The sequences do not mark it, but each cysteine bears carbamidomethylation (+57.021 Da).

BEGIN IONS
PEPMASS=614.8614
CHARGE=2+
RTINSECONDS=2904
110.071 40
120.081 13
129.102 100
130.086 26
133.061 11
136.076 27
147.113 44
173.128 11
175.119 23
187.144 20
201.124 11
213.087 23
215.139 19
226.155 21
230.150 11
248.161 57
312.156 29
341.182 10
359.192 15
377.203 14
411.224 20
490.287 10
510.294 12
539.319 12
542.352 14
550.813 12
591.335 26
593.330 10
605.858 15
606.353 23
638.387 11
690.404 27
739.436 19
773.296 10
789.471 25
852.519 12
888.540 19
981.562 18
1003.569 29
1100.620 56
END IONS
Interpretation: KPDVVVTIETK - confident, 99%
PTMs: none | Formula: C55H97N13O18 | Theoretical neutral mass: 1227.7075 Da | Mass error: +0.6 ppm | Explained intensity: 84% | Bond coverage: 10 of 10 | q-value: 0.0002
Interpreted peaks:
- 129.102: y1-H2O+
- 130.086: y1-NH3+
- 147.113: y1+
- 173.128: int. VT-CO
- 187.144: int. TI-CO
- 201.124: int. VT
- 213.087: int. PD
- 215.139: int. TI
- 226.155: b2+
- 230.150: y2-H2O+
- 248.161: y2+
- 312.156: int. PDV
- 341.182: b3+
- 359.192: y3-H2O+
- 377.203: y3+
- 411.224: int. PDVV
- 490.287: y4+
- 510.294: int. PDVVV
- 539.319: b5+
- 550.813: y10++
- 591.335: y5+
- 605.858: parent-H2O++
- 606.353: parent-NH3++
- 638.387: b6+
- 690.404: y6+
- 739.436: b7+
- 789.471: y7+
- 852.519: b8+
- 888.540: y8+
- 981.562: b9+
- 1003.569: y9+
- 1100.620: y10+

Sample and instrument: The enzyme used for digestion was trypsin. Run on Orbitrap Exploris 480, fragmented with HCD.